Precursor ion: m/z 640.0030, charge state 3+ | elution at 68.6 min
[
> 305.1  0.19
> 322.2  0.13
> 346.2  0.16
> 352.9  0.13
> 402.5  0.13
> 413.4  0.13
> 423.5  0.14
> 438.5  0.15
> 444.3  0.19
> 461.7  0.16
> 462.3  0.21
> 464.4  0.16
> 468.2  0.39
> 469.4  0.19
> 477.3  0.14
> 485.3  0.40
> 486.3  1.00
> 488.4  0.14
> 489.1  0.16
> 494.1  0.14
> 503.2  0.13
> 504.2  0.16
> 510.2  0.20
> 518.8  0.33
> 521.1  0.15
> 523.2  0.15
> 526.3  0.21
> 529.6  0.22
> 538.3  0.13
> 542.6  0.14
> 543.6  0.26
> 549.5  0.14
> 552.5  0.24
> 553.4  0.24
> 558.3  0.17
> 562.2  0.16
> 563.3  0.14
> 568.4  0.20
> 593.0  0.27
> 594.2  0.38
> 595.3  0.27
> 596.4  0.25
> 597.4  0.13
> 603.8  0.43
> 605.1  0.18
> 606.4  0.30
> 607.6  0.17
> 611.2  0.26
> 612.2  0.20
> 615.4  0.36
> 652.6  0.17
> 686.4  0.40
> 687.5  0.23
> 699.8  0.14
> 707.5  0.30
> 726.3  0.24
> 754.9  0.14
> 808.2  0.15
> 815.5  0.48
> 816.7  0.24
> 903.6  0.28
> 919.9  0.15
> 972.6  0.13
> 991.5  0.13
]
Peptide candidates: {"DIVHELPVSLEAFYTGK": "99%"}
Elemental formula: C89H136N20O27
Error: -0.6 ppm
Matched intensity: 27%
Measured neutral mass: 1916.987 Da
Stretches of unproven order: D1-E5, P7-V8, S9-L10, T15-K17
Interpreted peaks: y3 +TGK = 305.1, y4 +Y = 468.2, y5 +F = 615.4, y6 +A = 686.4, y7 +E = 815.5, y11^2 = 606.4, b5 = 594.2, b6 +L = 707.5, b8 +PV = 903.6, b10^2 +SL = 552.5, b12^2 +EA = 652.6, b9-H2O = 972.6, y6 isotope = 687.5

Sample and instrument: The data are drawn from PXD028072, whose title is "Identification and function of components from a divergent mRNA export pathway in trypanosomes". The sample derives from Trypanosoma cruzi Dm28c. Sample conditions: strain: Dm28c; genotype: wild type. Digestion was done with trypsin. Data acquired on LTQ Orbitrap XL ETD. Fragment masses are of low resolution, good to about 0.5 m/z.